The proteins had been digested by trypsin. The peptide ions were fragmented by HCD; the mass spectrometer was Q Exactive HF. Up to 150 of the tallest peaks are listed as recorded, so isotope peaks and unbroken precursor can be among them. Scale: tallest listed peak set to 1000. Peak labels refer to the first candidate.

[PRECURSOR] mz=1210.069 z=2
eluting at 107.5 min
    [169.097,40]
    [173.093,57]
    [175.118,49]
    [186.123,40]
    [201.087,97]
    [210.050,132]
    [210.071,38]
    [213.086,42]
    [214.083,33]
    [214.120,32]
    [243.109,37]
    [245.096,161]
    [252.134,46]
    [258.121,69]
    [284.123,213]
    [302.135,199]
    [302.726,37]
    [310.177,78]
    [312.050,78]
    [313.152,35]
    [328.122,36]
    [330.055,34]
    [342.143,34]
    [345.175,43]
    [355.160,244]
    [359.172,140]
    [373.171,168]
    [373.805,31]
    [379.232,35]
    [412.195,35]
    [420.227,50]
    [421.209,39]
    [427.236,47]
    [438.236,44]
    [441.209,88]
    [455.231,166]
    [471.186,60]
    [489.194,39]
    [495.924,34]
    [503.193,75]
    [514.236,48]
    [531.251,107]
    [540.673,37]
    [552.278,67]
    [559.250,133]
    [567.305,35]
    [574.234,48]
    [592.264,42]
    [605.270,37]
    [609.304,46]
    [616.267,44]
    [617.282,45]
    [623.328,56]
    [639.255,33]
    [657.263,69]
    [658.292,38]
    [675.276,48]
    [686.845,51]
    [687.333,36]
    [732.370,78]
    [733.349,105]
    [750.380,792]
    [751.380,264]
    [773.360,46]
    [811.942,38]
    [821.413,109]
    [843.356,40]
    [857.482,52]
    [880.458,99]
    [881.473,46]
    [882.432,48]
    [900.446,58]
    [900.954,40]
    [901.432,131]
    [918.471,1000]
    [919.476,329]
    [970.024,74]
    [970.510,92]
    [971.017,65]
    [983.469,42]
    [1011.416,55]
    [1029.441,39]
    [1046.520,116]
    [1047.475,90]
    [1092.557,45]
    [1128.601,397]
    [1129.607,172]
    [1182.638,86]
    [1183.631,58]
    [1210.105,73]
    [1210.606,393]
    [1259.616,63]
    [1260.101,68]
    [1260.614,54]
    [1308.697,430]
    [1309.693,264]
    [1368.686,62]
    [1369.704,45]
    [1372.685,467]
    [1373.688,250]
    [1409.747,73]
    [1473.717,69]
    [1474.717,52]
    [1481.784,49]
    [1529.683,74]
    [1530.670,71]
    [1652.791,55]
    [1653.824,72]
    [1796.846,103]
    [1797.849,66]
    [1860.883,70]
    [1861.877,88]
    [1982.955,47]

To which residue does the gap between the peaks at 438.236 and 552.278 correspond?
Measured gap 114.042 versus residue mass 114.043: a match to asparagine (N).

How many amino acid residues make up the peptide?
23 residues long.

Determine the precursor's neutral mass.
2418.123 Da, found by subtracting 1.00728 from the m/z and multiplying the difference by 2.

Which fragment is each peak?
310.177 y2
438.236 y3
552.278 y4
750.380 y6
821.413 y7
918.471 y8
1128.601 y10
1372.685 y12
686.845 y12^2
1473.717 y13
1860.883 y18
201.087 b2
302.135 b3
373.171 b4
559.250 b5
616.267 b6
420.227 y3-H2O
421.209 y3-NH3
732.370 y6-H2O
733.349 y6-NH3
900.446 y8-H2O
901.432 y8-NH3
1308.697 y12-CH4SO
1409.747 y13-CH4SO
1982.955 y19-CH4SO
284.123 b3-H2O
355.160 b4-H2O
1029.441 b11-H2O
173.093 a2
345.175 a4
531.251 a5
169.097 PA internal
243.109 NQ internal
245.096 PM[Oxidation] internal
258.121 AW internal
313.152 PTN internal
359.172 TAW internal
379.232 PLPA internal
441.209 PTNQ internal
455.231 PM[Oxidation]PL internal
751.380 y6+i
919.476 y8+i
1129.607 y10+i
1309.693 y12-CH4SO+i
1373.688 y12+i
1474.717 y13+i
1861.877 y18+i

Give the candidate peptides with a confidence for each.
AETAWGSGDATPM[Oxidation]PLPAPTNQYK
Reliability: confident, 99%

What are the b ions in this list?
b2, b3, b4, b5 and b6.

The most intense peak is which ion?
m/z 918.471: y8, the last 8 residues (PAPTNQYK), charge 1+.